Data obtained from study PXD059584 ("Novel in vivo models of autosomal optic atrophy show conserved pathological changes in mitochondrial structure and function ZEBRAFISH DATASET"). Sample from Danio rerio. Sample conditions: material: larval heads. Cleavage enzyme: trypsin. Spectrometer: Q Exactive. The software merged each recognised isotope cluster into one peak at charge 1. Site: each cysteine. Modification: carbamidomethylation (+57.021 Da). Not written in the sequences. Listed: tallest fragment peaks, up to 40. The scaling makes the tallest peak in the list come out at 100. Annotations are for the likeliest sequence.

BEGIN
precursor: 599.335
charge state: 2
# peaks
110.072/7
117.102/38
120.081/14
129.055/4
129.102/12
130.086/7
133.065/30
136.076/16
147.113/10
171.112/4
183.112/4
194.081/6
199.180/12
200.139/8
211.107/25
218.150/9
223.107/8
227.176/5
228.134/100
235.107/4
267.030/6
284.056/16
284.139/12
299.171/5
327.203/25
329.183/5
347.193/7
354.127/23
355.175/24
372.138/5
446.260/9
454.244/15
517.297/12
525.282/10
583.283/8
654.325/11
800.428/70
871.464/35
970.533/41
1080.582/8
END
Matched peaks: 147.113 (y1), 218.150 (y2), 347.193 (y3), 446.260 (y4), 517.297 (y5), 800.428 (y7), 871.464 (y8), 970.533 (y9), 228.134 (b2), 327.203 (b3), 129.102 (y1-H2O), 130.086 (y1-NH3), 329.183 (y3-H2O), 1080.582 (y10-H2O), 211.107 (b2-NH3), 200.139 (a2), 171.112 (internal VA), 284.139 (internal PW), 299.171 (internal QVA), 355.175 (internal APW), 454.244 (internal VAPW), 583.283 (internal PWAVE), 654.325 (internal PWAVEA)
Ranked matches:
1) VQVAPWAVEAK: confident, 99%
Modified residues: none; Chemical formula: C56H88N14O15; Theoretical neutral mass: 1196.6554 Da; Bond coverage: 8 of 10; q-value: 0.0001; Source protein: Regulator of G-protein signaling 9-binding protein (si:ch73-167i17.6, A0A8M2BH52); Protein positions: 168-178; Taxon: Danio rerio; Observed mass: 1196.655 Da